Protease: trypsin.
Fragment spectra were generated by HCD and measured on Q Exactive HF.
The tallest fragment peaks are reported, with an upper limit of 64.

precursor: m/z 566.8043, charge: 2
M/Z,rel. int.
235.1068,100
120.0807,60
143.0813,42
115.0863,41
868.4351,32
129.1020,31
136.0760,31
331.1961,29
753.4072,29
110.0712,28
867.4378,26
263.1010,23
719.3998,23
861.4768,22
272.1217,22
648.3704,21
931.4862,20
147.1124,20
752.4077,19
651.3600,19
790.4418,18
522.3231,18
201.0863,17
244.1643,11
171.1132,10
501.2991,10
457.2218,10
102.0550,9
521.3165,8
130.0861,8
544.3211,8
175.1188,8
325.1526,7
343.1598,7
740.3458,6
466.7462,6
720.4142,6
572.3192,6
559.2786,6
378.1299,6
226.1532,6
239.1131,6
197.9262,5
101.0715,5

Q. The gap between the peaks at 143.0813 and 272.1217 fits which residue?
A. A gap of 129.0404 fits glutamate (E), residue mass 129.0426.

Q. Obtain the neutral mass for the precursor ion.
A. 1131.594 Da, calculated as (m/z − 1.00728) × 2.

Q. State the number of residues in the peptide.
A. Peptide length = 12 residues.

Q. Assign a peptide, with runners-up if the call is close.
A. AAEAAAFAVSPK, probability 0.99

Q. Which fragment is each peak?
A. imm(F) = 120.0807; b2 = 143.0813; a2 = 115.0863; y1-H2O = 129.1020; y3 = 331.1961; y7 = 719.3998; y9 = 861.4768; b3 = 272.1217; y6 = 648.3704; y1 = 147.1124; y8 = 790.4418; int(AE) = 201.0863; y2 = 244.1643; int(AV) = 171.1132; y5 = 501.2991; imm(E) = 102.0550; y1-NH3 = 130.0861; b4-H2O = 325.1526; b4 = 343.1598; y2-H2O = 226.1532

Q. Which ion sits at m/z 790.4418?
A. Identity of m/z 790.4418: y8 - the last 8 residues (AAFAVSPK), charge 1+.

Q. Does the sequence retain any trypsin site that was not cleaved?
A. Count: 0.

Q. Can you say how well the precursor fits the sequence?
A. Theory gives m/z 566.8035; the error is then +1.4 ppm.